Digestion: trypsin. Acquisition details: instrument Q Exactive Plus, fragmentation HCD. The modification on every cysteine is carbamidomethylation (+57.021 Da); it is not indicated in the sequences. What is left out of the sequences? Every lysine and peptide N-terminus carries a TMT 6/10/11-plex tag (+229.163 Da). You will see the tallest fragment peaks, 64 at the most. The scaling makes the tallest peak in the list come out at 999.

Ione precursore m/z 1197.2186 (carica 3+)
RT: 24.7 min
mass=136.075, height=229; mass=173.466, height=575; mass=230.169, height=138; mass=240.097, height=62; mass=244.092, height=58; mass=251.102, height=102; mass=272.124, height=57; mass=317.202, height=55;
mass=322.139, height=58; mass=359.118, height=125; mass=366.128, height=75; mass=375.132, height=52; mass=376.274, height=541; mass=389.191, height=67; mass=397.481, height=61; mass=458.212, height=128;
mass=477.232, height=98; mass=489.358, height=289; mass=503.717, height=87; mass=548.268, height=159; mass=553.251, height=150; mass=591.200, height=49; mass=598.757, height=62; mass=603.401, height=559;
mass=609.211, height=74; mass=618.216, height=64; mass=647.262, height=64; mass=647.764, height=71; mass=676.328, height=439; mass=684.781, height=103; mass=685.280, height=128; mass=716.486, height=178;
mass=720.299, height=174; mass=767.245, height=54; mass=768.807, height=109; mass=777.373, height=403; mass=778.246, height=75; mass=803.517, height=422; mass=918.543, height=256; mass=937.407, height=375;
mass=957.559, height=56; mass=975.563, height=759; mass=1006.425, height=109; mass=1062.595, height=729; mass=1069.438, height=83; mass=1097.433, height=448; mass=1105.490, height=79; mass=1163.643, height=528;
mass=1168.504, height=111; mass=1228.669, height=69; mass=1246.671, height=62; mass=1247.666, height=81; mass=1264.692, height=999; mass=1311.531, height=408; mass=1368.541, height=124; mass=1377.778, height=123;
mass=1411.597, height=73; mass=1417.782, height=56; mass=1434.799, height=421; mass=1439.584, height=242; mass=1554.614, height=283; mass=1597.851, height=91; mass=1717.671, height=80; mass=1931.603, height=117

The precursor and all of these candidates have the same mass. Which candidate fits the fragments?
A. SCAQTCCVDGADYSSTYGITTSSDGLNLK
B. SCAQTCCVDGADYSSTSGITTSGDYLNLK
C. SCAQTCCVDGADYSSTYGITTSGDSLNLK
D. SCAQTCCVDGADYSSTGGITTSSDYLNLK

C: SCAQTCCVDGADYSSTYGITTSGDSLNLK. Matched b and y ions per candidate: 23 for A, 17 for B, 25 for C and 17 for D.

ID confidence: secure, 99%
Annotation: 136.075 [immonium Y] | 230.169 [intact tag] | 244.092 [internal-DGA] | 251.102 [internal-YS] | 272.124 [internal-VDG] | 317.202 [b1] | 322.139 [internal-TYG] | 359.118 [internal-DGAD] | 366.128 [internal-DYS] | 375.132 [internal-CVD] | 376.274 [y1] | 477.232 [b2] | 489.358 [y2] | 548.268 [b3] | 603.401 [y3] | 676.328 [b4] | 716.486 [y4] | 777.373 [b5] | 803.517 [y5] | 918.543 [y6] | 937.407 [b6] | 957.559 [y7-H2O] | 975.563 [y7] | 1062.595 [y8] | 1069.438 [a7] | 1097.433 [b7] | 1163.643 [y9] | 1246.671 [y10-H2O] | 1247.666 [y10-NH3] | 1264.692 [y10] | 1311.531 [b9] | 1368.541 [b10] | 1377.778 [y11] | 1411.597 [a11] | 1417.782 [y12-NH3] | 1434.799 [y12] | 1439.584 [b11] | 1554.614 [b12] | 1597.851 [y13] | 1717.671 [b13]